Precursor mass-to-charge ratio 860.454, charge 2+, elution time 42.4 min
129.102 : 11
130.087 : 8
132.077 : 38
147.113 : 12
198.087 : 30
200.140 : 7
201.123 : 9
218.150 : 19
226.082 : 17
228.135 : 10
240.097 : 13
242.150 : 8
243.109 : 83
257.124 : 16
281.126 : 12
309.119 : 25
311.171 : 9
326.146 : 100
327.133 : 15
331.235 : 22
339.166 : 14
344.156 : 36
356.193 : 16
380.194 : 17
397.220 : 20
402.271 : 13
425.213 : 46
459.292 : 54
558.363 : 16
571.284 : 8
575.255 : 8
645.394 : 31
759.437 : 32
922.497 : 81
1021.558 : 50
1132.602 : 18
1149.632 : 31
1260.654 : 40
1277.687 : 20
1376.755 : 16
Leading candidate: [Carbamidomethyl]-GQTVQQVYNSVGALAK
Confidence: likely
Measured neutral mass: 1718.893 Da
Matched peaks:
y1-H2O 129.102
y1-NH3 130.087
y1 147.113
y2-H2O 200.140
y2-NH3 201.123
y2 218.150
b2-NH3 226.082
VQ internal 228.135
GAL internal 242.150
b2 243.109
QQ internal 257.124
b3-H2O 326.146
b3-NH3 327.133
y3 331.235
b3 344.156
VQQ internal 356.193
y4 402.271
b4-H2O 425.213
y5 459.292
y6 558.363
b5 571.284
y7 645.394
y8 759.437
y9 922.497
y11-NH3 1132.602
y11 1149.632
y12-NH3 1260.654
y12 1277.687
y13 1376.755

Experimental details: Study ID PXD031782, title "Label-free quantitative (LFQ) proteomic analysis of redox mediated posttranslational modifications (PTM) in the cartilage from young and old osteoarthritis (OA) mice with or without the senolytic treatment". Organism of origin: Mus musculus. Sample conditions: strain: C57BL/6; material: knee joint cartilage; health: osteoarthritis (anterior cruciate ligament transection). The enzyme used for digestion was trypsin. Acquisition was done on Q Exactive HF.